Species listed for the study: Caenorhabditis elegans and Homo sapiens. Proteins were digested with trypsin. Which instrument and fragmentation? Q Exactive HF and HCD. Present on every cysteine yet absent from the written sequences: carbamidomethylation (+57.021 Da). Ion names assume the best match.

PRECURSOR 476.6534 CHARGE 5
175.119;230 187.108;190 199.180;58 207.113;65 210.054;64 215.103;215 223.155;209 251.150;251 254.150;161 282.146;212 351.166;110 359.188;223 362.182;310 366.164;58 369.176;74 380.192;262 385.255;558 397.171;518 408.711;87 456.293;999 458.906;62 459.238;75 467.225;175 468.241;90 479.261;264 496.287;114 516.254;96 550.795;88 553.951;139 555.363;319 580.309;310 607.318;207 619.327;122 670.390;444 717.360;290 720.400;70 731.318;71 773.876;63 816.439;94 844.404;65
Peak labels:
- 175.119: y1
- 467.225: y3
- 580.309: y4
- 359.188: y5 2+
- 816.439: y6
- 550.795: y9 2+
- 619.327: y10 2+
- 458.906: y11 3+
- 773.876: y13 2+
- 516.254: y13 3+
- 553.951: y14 3+
- 251.150: b2
- 380.192: b3
- 479.261: b4
- 607.318: b5
- 720.400: b6
- 282.146: y4-NH3 2+
- 362.182: b3-H2O
- 223.155: a2
- 459.238: y11 3+ isotope
Likeliest peptide: HIEVQLLGDHHGNIVHLYER - 0.99
PTMs: none
Elemental formula: C106H163N33O30
Calculated mass: 2378.2244 Da
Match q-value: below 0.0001
Protein: Pyruvate carboxylase 1 (pyc-1, O17732)
Location: 239-258
Taxon: Caenorhabditis elegans
Residues the ladder does not order: H1-I2, G8-D9, G12-I14, Y18-E19